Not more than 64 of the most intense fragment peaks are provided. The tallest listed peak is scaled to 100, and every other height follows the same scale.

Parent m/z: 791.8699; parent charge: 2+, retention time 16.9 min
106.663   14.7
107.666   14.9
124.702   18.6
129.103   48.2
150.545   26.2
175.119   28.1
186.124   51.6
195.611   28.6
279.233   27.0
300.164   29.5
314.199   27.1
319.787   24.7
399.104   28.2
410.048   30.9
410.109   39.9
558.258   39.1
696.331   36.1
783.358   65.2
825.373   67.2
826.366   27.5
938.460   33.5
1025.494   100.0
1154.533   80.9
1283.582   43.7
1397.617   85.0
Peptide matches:
- GKNEESLESTEGFR [near certain, 99%]
PTMs: none | Intensity explained: 65% | Bonds covered: 8 of 13 | Source protein: Calcineurin-binding protein cabin-1 (CABIN1, Q9Y6J0) | Order taken from the database: G1-K2, S9-F13
Ions assigned:
106.663   14.7 = ?
107.666   14.9 = ?
124.702   18.6 = ?
129.103   48.2 = ?
150.545   26.2 = ?
175.119   28.1 = y1
186.124   51.6 = b2
195.611   28.6 = ?
279.233   27.0 = ?
300.164   29.5 = b3
314.199   27.1 = ?
319.787   24.7 = ?
399.104   28.2 = ?
410.048   30.9 = ?
410.109   39.9 = ?
558.258   39.1 = b5
696.331   36.1 = y6
783.358   65.2 = precursor-NH3(2+)
825.373   67.2 = y7
826.366   27.5 = ?
938.460   33.5 = y8
1025.494   100.0 = y9
1154.533   80.9 = y10
1283.582   43.7 = y11
1397.617   85.0 = y12

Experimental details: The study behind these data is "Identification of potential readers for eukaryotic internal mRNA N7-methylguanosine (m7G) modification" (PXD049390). The origin of the sample is Homo sapiens. Sample conditions: strain: HepG2; material: cell lysate; extract: biotinylated RNA probe streptavidin pull-down; fraction: gel band 01. Protein digestion was performed with trypsin. Instrument of acquisition: Orbitrap Fusion Lumos.